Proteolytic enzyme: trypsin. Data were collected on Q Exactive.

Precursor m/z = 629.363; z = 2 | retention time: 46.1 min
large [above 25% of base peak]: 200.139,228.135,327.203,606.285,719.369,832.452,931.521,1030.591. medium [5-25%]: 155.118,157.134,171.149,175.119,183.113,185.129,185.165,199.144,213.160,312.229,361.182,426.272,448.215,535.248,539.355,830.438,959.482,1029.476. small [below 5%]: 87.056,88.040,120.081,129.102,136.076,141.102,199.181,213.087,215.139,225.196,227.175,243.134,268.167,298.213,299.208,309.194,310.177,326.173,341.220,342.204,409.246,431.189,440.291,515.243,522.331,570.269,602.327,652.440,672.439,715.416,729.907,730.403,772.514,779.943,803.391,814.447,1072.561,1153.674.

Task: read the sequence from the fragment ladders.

The uncharged mass of the precursor at m/z 629.363 (2+) is 1256.711 Da.

Here is the y series, read from the C-terminus and starting from water plus a proton (19.018):
y1 175.119: +156.101 = R
y? 361.182: +186.063 = a gap that fits W, or A + D, or E + G (order open)
y? 448.215: +87.033 = S
y? 535.248: +87.033 = S
y? 606.285: +71.037 = A
y? 719.369: +113.084 = L/I
y? 832.452: +113.083 = L/I
y? 931.521: +99.069 = V
y? 1030.591: +99.070 = V
Subtract the last y ion from the whole peptide (MH+): 227.13 = a gap that fits A + R, or L/I + N, or Q + V (order open)

b ions: N-terminus first, starting mass one proton (1.007):
b2 228.135: +227.128 = a gap that fits A + R, or L/I + N, or Q + V (order open)
b3 327.203: +99.068 = V
b4 426.272: +99.069 = V
b5 539.355: +113.083 = L/I
b6 652.440: +113.085 = L/I

What the steps support is [227.128]VVLLASS[186.063]R; they leave the rest open. Read L as L or I.

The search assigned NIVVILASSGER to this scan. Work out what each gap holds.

The gap of 227.128 is NI, calculated 227.127.
The gap of 186.063 is GE, calculated 186.064.
The peptide's calculated mass is 1256.709 Da.

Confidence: firm, 99%
Fragment ions:
175.12 → y1
361.18 → y3
448.22 → y4
535.25 → y5
606.29 → y6
719.37 → y7
832.45 → y8
931.52 → y9
1030.59 → y10
228.14 → b2
327.20 → b3
426.27 → b4
539.36 → b5
652.44 → b6
431.19 → y4-NH3
814.45 → y8-H2O
309.19 → b3-H2O
310.18 → b3-NH3
409.25 → b4-NH3
522.33 → b5-NH3
87.06 → a1
200.14 → a2
299.21 → a3
157.13 → int LA-CO
171.15 → int VV-CO
185.13 → int LA
185.17 → int IV-CO
199.14 → int VV
199.18 → int IL-CO
213.16 → int IV
227.18 → int IL
298.21 → int ILA
312.23 → int IVV